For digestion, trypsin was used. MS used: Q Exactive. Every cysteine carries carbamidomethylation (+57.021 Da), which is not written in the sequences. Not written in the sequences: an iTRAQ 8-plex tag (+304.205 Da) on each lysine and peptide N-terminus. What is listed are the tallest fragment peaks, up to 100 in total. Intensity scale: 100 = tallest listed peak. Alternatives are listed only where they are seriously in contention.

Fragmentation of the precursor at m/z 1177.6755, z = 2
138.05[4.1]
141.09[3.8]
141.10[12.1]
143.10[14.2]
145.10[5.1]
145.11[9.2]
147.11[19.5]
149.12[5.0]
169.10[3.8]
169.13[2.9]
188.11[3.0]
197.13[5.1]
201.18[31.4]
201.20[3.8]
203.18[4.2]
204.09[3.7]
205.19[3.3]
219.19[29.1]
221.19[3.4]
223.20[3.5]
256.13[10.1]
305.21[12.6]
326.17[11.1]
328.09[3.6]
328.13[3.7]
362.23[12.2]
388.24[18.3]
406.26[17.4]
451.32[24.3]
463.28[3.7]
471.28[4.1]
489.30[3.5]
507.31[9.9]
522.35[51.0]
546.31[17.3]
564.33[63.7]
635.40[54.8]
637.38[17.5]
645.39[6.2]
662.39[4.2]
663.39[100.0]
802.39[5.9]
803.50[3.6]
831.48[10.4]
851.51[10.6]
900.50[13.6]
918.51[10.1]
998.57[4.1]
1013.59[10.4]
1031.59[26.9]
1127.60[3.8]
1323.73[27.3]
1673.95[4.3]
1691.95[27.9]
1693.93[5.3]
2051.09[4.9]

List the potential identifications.
TTGVPASLPVEFTIDAK
Probability: 0.99

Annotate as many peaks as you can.
internal PA-CO	141.10
internal PA	169.10
internal VP-CO	169.13
internal VP	197.13
internal PAS	256.13
intact tag	305.21
internal PVE	326.17
b1	406.26
y1	451.32
b2-H2O	489.30
b2	507.31
y2	522.35
b3-H2O	546.31
b3	564.33
a4	635.40
y3	637.38
b4-H2O	645.39
b4	663.39
b6	831.48
y5	851.51
b7-H2O	900.50
b7	918.51
y6	998.57
b8-H2O	1013.59
b8	1031.59
y7	1127.60
y9	1323.73
y13-H2O	1673.95
y13	1691.95

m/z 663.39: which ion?
The peak at m/z 663.39 is the ion b4, which here means the first 4 residues (TTGV), charge 1+.

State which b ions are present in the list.
b1, b2, b3, b4, b6, b7 and b8.